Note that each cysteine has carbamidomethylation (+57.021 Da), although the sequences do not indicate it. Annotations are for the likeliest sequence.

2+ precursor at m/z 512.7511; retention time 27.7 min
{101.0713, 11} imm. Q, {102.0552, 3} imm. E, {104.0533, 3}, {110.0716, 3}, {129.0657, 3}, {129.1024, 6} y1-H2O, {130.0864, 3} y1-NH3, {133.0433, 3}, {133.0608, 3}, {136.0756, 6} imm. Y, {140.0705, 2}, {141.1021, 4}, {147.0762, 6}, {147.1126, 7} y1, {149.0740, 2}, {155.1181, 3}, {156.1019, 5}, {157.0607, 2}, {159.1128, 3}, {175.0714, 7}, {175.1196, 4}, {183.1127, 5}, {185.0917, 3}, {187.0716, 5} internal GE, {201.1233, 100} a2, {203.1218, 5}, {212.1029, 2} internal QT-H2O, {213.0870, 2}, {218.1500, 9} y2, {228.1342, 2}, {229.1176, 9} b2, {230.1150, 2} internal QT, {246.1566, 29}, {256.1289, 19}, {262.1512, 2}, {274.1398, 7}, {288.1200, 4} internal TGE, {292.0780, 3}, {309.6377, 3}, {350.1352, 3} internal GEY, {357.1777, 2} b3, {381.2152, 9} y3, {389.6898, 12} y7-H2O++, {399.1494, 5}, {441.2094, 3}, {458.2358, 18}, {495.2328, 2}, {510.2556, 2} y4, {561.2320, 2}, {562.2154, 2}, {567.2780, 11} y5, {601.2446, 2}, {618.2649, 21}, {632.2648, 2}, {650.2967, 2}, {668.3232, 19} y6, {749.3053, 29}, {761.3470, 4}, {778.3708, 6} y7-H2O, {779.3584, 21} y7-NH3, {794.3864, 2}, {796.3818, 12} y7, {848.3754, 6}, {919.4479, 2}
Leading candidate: DIQTGEYAK
P(correct): 99%
Molecular formula: C44H69N11O17
Theoretical neutral mass: 1023.4873 Da
Measured neutral mass: 1023.488 Da
Order not fixed by the main ion series: D1-I2

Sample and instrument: The protease here was trypsin. Fragmentation: HCD; instrument: Q Exactive HF.